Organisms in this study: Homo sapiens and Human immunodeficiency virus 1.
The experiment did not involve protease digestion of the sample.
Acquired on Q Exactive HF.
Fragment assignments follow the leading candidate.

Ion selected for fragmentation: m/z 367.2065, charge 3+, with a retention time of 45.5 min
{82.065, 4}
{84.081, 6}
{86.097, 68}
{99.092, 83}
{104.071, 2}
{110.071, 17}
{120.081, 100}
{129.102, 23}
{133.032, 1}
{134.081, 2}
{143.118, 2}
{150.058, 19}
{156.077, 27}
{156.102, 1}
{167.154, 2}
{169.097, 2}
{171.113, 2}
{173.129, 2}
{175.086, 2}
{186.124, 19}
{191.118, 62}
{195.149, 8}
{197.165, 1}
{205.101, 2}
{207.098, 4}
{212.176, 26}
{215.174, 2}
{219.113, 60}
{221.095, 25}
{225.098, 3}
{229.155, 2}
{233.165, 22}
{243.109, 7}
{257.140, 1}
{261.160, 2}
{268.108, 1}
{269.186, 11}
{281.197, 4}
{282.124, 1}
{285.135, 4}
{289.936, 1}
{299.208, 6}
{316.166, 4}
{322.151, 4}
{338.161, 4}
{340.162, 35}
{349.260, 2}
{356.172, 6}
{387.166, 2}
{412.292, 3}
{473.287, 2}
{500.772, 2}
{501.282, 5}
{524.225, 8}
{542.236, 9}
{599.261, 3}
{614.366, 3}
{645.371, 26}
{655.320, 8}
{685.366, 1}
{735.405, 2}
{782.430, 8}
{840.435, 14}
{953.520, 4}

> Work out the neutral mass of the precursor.
The m/z less the proton mass (1.00728), all multiplied by 3, is 1098.598 Da.

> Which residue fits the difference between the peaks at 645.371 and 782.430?
Spacing 137.059 -> histidine (H), residue mass 137.059.

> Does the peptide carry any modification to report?
Negative.

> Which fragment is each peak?
m/z 229.155: y2 +PL
m/z 645.371: y5 +PRY
m/z 782.430: y6 +H
m/z 500.772: y8^2 +AF
m/z 171.113: b2 +VA
m/z 143.118: a2
m/z 356.172: int(AFH)
m/z 86.097: imm L/I
m/z 110.071: imm H
m/z 120.081: imm F

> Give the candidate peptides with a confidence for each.
VAFHPRYPL [98%]

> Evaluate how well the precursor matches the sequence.
Theory gives m/z 367.2064; the error is then +0.2 ppm.

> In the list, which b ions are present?
b2.

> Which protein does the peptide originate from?
Ribosome biogenesis protein BOP1 (BOP1, Q14137, Homo sapiens), residues 669 to 677.

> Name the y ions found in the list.
y2, y5, y6 and y8.